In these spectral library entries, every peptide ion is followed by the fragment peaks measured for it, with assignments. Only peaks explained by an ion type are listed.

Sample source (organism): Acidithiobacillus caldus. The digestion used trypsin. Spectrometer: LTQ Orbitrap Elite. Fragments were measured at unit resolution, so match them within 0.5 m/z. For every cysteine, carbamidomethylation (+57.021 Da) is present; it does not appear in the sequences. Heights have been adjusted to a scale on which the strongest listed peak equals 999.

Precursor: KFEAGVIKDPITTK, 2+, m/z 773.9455
peak 276.18 / 16 b2
peak 349.19 / 77 y3
peak 405.23 / 30 b3
peak 559.37 / 999 y5
peak 560.38 / 260 y5 isotope
peak 627.42 / 70 y12-H2O(2+)
peak 632.40 / 133 b6
peak 636.42 / 81 y12(2+)
peak 709.92 / 249 y13(2+)
peak 745.45 / 126 b7
peak 764.97 / 367 parent-H2O(2+)
peak 802.51 / 92 y7
peak 873.61 / 126 b8
peak 874.63 / 29 b8 isotope
peak 915.60 / 174 y8
peak 916.60 / 71 y8 isotope
peak 970.57 / 355 b9-H2O
peak 988.59 / 859 b9
peak 989.58 / 480 b9 isotope
peak 1014.70 / 31 y9
peak 1015.69 / 24 y9 isotope
peak 1071.66 / 116 y10
peak 1072.63 / 81 y10 isotope
peak 1142.66 / 88 y11
peak 1143.66 / 50 y11 isotope
peak 1198.73 / 79 b11
peak 1199.69 / 52 b11 isotope
peak 1253.71 / 15 y12-H2O
peak 1299.76 / 42 b12
peak 1300.72 / 15 b12 isotope
Confidence: 99%

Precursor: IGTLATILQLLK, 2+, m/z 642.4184
peak 254.11 / 45 b3-H2O
peak 260.18 / 26 y2
peak 272.14 / 26 b3
peak 367.24 / 85 b4-H2O
peak 373.29 / 53 y3
peak 385.27 / 35 b4
peak 428.30 / 25 a5
peak 438.31 / 79 b5-H2O
peak 456.33 / 56 b5
peak 484.33 / 38 y4-NH3
peak 501.39 / 161 y4
peak 539.33 / 71 b6-H2O
peak 548.39 / 113 y10-H2O(2+)
peak 557.39 / 60 b6
peak 614.45 / 261 y5
peak 633.47 / 999 parent-H2O(2+)
peak 652.47 / 65 b7-H2O
peak 670.47 / 49 b7
peak 727.59 / 93 y6
peak 728.54 / 17 y6 isotope
peak 765.57 / 69 b8-H2O
peak 828.62 / 252 y7
peak 829.64 / 60 y7 isotope
peak 893.63 / 14 b9-H2O
peak 899.64 / 218 y8
peak 900.62 / 41 y8 isotope
peak 911.72 / 35 b9
peak 1012.79 / 38 y9
peak 1024.72 / 35 b10
peak 1119.88 / 39 b11-H2O
peak 1137.78 / 79 b11
peak 1138.80 / 34 b11 isotope
Confidence: 99%

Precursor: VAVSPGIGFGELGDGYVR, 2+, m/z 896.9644
peak 357.25 / 25 b4
peak 454.32 / 14 b5
peak 494.34 / 78 y4
peak 511.35 / 16 b6
peak 606.47 / 27 b7-H2O
peak 609.33 / 26 y5
peak 624.45 / 87 b7
peak 666.44 / 101 y6
peak 667.42 / 19 y6 isotope
peak 681.47 / 25 b8
peak 718.97 / 999 y14(2+)
peak 762.49 / 432 y15(2+) or y7-NH3
peak 779.52 / 63 y7
peak 812.03 / 63 y16(2+)
peak 828.56 / 61 b9
peak 885.49 / 70 b10
peak 888.02 / 74 parent-H2O(2+)
peak 965.59 / 199 y9
peak 966.54 / 53 y9 isotope
peak 1014.61 / 27 b11
peak 1099.64 / 24 a12
peak 1112.61 / 78 y10
peak 1127.74 / 54 b12
peak 1151.61 / 26 y11-H2O
peak 1169.67 / 419 y11
peak 1170.70 / 139 y11 isotope
peak 1282.74 / 34 y12
peak 1283.77 / 16 y12 isotope
peak 1299.76 / 31 b14
peak 1300.75 / 17 b14 isotope
peak 1339.74 / 29 y13
peak 1340.69 / 22 y13 isotope
peak 1436.79 / 269 y14
peak 1437.79 / 120 y14 isotope
peak 1523.79 / 43 y15
peak 1524.78 / 32 y15 isotope
peak 1618.90 / 24 b17
Confidence: 99%

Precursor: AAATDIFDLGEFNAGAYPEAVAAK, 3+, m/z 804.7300
peak 289.13 / 70 y3
peak 315.06 / 27 b4
peak 343.16 / 29 y7(2+)
peak 424.70 / 70 y8(2+)
peak 524.27 / 82 y11(2+)
peak 543.23 / 126 b6
peak 588.31 / 48 y6
peak 645.85 / 117 y13-H2O(2+)
peak 685.41 / 840 y7
peak 686.46 / 156 y7 isotope
peak 690.38 / 246 b7
peak 718.85 / 349 b14(2+)
peak 747.38 / 266 b15(2+)
peak 782.90 / 784 b16(2+)
peak 787.42 / 240 b8-H2O
peak 795.39 / 288 y16-H2O(2+)
peak 848.49 / 999 y8
peak 849.46 / 317 y8 isotope
peak 864.46 / 215 b17(2+)
peak 918.46 / 667 b9
peak 919.52 / 379 y9
peak 976.51 / 505 y10
peak 1030.56 / 96 y11-NH3
peak 1047.53 / 150 y11
peak 1062.55 / 203 b21(2+)
peak 1104.53 / 111 b11
peak 1133.50 / 132 b23(2+)
peak 1233.56 / 25 b12-H2O
peak 1251.64 / 22 b12
peak 1347.73 / 37 b13-H2O
peak 1348.56 / 32 b13-H2O isotope
peak 1365.74 / 24 b13
peak 1436.76 / 32 b14
peak 1564.82 / 78 b16
peak 1565.62 / 80 b16 isotope
peak 1727.92 / 18 b17
Confidence: 99%

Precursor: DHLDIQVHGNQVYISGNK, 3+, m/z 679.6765
peak 225.04 / 23 a2
peak 234.97 / 42 b2-H2O
peak 253.01 / 254 b2
peak 348.15 / 104 b3-H2O
peak 366.14 / 214 b3
peak 405.20 / 166 y4
peak 479.78 / 104 b8(2+)
peak 518.35 / 147 y5
peak 565.19 / 99 b10(2+)
peak 608.79 / 260 y11(2+)
peak 641.69 / 423 y17(3+)
peak 722.32 / 163 b6 or y13(2+)
peak 803.39 / 187 b7-H2O
peak 836.45 / 694 y15(2+)
peak 892.97 / 999 y16(2+)
peak 946.43 / 148 b17(2+)
peak 1015.40 / 57 b9
peak 1079.53 / 396 y10
peak 1080.60 / 250 y10 isotope
peak 1112.54 / 78 b10-NH3
peak 1113.72 / 44 b10-NH3 isotope
peak 1216.64 / 133 y11
peak 1217.67 / 72 y11 isotope
peak 1356.66 / 17 b12
Confidence: 99%